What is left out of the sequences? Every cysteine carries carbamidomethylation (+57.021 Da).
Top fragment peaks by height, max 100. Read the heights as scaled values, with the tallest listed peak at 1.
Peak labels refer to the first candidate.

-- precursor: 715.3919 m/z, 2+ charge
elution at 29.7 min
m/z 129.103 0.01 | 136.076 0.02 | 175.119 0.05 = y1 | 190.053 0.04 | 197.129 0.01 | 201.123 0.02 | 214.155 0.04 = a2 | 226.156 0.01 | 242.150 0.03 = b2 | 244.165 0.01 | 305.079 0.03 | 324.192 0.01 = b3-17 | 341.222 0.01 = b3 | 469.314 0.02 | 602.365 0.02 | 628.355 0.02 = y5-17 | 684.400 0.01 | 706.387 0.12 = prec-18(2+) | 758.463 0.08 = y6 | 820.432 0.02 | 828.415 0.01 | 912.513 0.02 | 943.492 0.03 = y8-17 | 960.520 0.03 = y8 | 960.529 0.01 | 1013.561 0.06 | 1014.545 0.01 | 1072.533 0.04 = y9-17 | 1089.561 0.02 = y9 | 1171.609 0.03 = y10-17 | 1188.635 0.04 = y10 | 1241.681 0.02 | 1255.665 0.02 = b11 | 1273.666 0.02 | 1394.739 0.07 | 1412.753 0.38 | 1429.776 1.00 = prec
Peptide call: QLVESDINSLRR, 0.90
Elemental formula: C59H104N20O21; Calculated mass: 1428.7685 Da; Error: +0.5 ppm; Intensity explained: 65%; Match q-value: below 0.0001; Protein match: Keratin, type I cuticular Ha3-II (KRT33B, Q14525); Location: 153-164; Taxon: Homo sapiens; Neutral mass: 1428.769 Da; Order taken from the database: Q1-L2, S5-D6, I7-R11

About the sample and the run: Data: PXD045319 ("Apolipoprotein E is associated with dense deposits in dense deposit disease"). Sample organism: Homo sapiens. Sample details: material: laser-microdissected glomeruli (FFPE kidney biopsy). The peptides come from proteins digested with trypsin.